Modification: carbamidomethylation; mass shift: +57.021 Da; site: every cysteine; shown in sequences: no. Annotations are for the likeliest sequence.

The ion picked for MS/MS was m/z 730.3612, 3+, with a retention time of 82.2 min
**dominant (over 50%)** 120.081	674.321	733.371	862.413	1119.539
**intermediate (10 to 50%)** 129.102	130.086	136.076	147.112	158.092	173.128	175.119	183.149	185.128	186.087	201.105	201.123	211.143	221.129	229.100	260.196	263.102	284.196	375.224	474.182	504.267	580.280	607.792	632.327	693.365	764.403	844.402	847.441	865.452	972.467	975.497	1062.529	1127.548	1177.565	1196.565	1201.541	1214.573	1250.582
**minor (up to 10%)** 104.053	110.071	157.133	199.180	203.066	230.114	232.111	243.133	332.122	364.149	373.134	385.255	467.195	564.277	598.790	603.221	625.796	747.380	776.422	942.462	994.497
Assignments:
147.112 y1 +K
260.196 y2 +I
375.224 y3 +D
504.267 y4 +E
632.327 y5 +Q
733.371 y6 +T
862.413 y7 +E
975.497 y8 +I
1062.529 y9 +S
1177.565 y10 +D
186.087 b2 +NA
467.195 b5 +GSH
580.280 b6 +L
693.365 b7 +L
764.403 b8 +A
865.452 b9 +T
1127.548 b11 +FD
564.277 b11^2
1214.573 b12 +S
607.792 b12^2
129.102 y1-18
130.086 y1-17
844.402 y7-18
747.380 b8-17
847.441 b9-18
1196.565 b12-18
598.790 b12-18^2
158.092 a2
157.133 internal LA-28
173.128 internal SI-28
185.128 internal LA
201.123 internal SI
203.066 internal DS
230.114 internal TQ
243.133 internal IE
263.102 internal FD
364.149 internal TFD
373.134 internal QED
474.182 internal TQED
110.071 H immonium
120.081 F immonium
Likeliest peptide: NAGSHLLATFDSIETQEDIK
Confidence: 0.99
Other contenders: nothing close
Mods: none
Formula: C94H149N25O35
Calculated monoisotopic mass: 2188.0648 Da
Bond coverage: 16 of 19
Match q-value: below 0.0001

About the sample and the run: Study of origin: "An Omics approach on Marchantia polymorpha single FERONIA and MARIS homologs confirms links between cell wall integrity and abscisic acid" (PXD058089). The sample analysed here came from Marchantia polymorpha. Recorded for this sample: run type: fraction series; material: thallus with rhizoids; pooled conditions: Tak-1, Tak-2, Mpfer-1, Mpmri-1; extract: strong cation exchange fractionation; fraction: SCX fraction 8. Peptides were produced with trypsin as the protease. Instrument and fragmentation method: Q Exactive Plus, HCD.